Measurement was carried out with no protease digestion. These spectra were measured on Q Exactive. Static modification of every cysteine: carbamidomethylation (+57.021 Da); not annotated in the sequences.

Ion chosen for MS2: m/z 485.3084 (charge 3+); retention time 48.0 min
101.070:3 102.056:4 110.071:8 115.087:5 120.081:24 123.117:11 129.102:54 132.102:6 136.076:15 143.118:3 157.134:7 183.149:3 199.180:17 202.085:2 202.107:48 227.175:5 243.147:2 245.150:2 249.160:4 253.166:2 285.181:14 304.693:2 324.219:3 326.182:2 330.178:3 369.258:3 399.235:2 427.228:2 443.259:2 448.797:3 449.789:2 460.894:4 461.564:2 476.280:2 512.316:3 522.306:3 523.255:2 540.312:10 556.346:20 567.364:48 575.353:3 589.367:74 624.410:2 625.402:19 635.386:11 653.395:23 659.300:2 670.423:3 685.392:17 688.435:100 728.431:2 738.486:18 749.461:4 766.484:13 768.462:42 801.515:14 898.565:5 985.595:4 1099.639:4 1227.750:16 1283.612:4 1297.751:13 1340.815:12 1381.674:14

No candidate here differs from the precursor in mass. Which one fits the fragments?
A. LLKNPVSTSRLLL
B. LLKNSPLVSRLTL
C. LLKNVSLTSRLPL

B (LLKNSPLVSRLTL).

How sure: confident, 99%
Assignments: y6 at 688.435 | y5 at 589.367 | b6 at 653.395 | b5 at 556.346 | a6 at 625.402 | a7 at 738.486 | a2 at 199.180 | y11 at 1227.750 | y7 at 801.515 | b7 at 766.484 | y12 at 1340.815 | b6-H2O at 635.386 | y1 at 132.102 | b2 at 227.175 | y8 at 898.565 | b7-NH3 at 749.461 | y10 at 1099.639 | y9 at 985.595 | y6-H2O at 670.423 | internal KNS at 330.178 | internal KNSP at 427.228 | internal KN at 243.147 | internal LKNS at 443.259 | y8²⁺ at 449.789